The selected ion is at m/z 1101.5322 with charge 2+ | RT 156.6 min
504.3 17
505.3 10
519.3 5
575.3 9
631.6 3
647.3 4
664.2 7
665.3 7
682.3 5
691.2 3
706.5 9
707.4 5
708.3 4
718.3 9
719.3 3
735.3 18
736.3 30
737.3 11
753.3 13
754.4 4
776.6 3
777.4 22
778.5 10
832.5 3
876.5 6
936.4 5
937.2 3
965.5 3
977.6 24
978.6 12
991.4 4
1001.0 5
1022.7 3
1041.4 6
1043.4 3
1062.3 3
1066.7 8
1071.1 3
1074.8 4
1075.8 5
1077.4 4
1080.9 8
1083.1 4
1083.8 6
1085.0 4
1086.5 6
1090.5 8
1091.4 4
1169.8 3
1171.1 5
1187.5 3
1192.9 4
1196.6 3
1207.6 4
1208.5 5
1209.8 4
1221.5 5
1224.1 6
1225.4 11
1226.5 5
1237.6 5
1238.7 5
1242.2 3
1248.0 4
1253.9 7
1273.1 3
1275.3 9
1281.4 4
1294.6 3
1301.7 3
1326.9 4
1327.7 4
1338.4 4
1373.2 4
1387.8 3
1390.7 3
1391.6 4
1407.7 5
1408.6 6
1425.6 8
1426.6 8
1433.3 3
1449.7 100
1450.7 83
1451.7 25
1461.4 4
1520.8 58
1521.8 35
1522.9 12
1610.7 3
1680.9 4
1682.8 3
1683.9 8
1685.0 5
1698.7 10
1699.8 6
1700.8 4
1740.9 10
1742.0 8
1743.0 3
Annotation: y4 at 504.3; y5 +A at 575.3; y6 +M at 706.5; y7 +A at 777.4; y8 +V at 876.5; y9 +T at 977.6; y10 +I at 1090.5; y11 +F at 1237.6; y13 +PD at 1449.7; y14 +A at 1520.8; y15 +Y at 1683.9; y16 +G at 1740.9; y17²⁺ +M at 936.4; y18²⁺ +E at 1001.0; b5 at 519.3; b6 +Y at 682.3; b7 +A at 753.3; b9 +PD at 965.5; b11 +FI at 1225.4; b13 +TV at 1425.6; b16 +AMA at 1698.7; b6-H2O at 664.2; b6-NH3 at 665.3; b7-H2O at 735.3; b7-NH3 at 736.3; b11-NH3 at 1208.5; b13-NH3 at 1408.6; b15-NH3 at 1610.7; y6 iso1 at 707.4; b7-NH3 iso1 at 737.3; b7 iso1 at 754.4; y7 iso1 at 778.5; y9 iso1 at 978.6; y10 iso1 at 1091.4; b11 iso1 at 1226.5; y11 iso1 at 1238.7; b13 iso1 at 1426.6; y13 iso1 at 1450.7; y14 iso1 at 1521.8; y15 iso1 at 1685.0; b16 iso1 at 1699.8; y16 iso1 at 1742.0
Likeliest peptide: NSEMGYAPDFITVAMAPFIK (confidence 0.99)
PTMs: none; Calculated mass: 2201.0537 Da; Precursor error: -1.7 ppm; Protein: DUF1446 domain-containing protein (A0A8W8LBU8); Protein's organism: Magallana gigas; Neutral mass: 2201.050 Da

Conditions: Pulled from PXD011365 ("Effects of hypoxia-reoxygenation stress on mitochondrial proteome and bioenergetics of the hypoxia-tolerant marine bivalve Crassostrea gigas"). organism=Magallana gigas. Sample conditions: material: gill mitochondria; extract: phosphoprotein-enriched mitochondrial proteins. The proteins had been digested by trypsin. Fragmentation was done with CID. Fragment tolerance: 0.5 m/z.